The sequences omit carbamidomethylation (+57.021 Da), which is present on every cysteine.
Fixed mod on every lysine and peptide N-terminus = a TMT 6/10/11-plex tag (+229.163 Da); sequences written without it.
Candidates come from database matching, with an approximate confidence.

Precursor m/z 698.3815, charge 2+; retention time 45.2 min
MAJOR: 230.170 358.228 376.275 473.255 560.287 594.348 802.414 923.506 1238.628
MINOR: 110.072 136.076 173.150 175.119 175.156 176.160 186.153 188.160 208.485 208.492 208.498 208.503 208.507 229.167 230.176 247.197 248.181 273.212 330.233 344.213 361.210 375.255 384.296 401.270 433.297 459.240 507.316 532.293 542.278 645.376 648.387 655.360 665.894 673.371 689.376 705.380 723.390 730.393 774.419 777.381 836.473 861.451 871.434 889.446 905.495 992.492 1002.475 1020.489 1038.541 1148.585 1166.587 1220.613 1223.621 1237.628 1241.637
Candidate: QDSLESMK
Confidence: secure, 99%
Elemental formula: C53[13C]8H104N12[15N]2O20S
Calculated monoisotopic mass: 1394.7481 Da
Error: +0.2 ppm
Share of listed intensity explained: 70%
Cleavages seen: 7 of 7
Protein match: Desmoplakin (DSP, P15924)
Residues: 909-916
Precursor neutral mass: 1394.748 Da
Order not shown by the fragments: none
Interpreted peaks: 230.170 is cleaved tag, 473.255 is b2, 376.275 is y1, 594.348 is y3, 560.287 is b3, 802.414 is b5, 923.506 is y6, 358.228 is b1, 330.233 is a1, 889.446 is b6, 673.371 is b4, 507.316 is y2, 723.390 is y4, 645.376 is a4, 1038.541 is y7, 836.473 is y5, 774.419 is a5, 871.434 is b6-H2O, 861.451 is a6, 532.293 is a3, 1020.489 is b7, 1002.475 is b7-H2O, 705.380 is y4-H2O, 689.376 is precursor-H2O(2+), 905.495 is y6-H2O, 542.278 is b3-H2O, 992.492 is a7, 655.360 is b4-H2O

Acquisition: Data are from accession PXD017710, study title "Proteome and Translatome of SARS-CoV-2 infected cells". The sample material stems from Homo sapiens. The sample: run type: fraction series; material: cells; fraction: 3. enzyme=trypsin. Tandem mass spectra were obtained on Q Exactive HF by means of HCD fragmentation.